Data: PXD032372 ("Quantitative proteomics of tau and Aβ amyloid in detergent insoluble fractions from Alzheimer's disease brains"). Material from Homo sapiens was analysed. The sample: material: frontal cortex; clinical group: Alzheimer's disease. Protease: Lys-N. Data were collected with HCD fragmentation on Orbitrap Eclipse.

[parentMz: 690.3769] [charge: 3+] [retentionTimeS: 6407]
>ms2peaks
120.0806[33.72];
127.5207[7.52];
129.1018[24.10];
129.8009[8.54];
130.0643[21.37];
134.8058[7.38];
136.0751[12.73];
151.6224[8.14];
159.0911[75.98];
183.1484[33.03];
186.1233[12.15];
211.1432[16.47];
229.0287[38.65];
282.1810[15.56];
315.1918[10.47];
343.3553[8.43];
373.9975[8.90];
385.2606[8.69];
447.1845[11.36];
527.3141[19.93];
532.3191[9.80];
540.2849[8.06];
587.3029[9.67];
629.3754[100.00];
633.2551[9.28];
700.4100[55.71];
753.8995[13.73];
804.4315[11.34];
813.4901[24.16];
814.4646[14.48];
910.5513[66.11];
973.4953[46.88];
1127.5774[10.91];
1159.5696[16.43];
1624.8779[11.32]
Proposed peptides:
#1 K(cam)IDIPSFDWPIAPFPRL, 40%
#2 (cam)-KIDIPSFDWPIAPFPRL, 35%
#3 KID(cam)IPSFDWPIAPFPRL, 10%
The peaks do not settle the modification site.
Protein's organism: Homo sapiens
Precursor neutral mass: 2068.109 Da
Annotation (first sequence): 385.2606 [y3] | 532.3191 [y4] | 629.3754 [y5] | 315.1918 [y5(2+)] | 700.4100 [y6] | 813.4901 [y7] | 910.5513 [y8] | 527.3141 [b4] | 973.4953 [b8] | 1159.5696 [b9] | 282.1810 [b2-NH3] | 183.1484 [internal-IP-CO] | 211.1432 [internal-IP] | 447.1845 [internal-PSFD] | 120.0806 [immonium F] | 159.0911 [immonium W]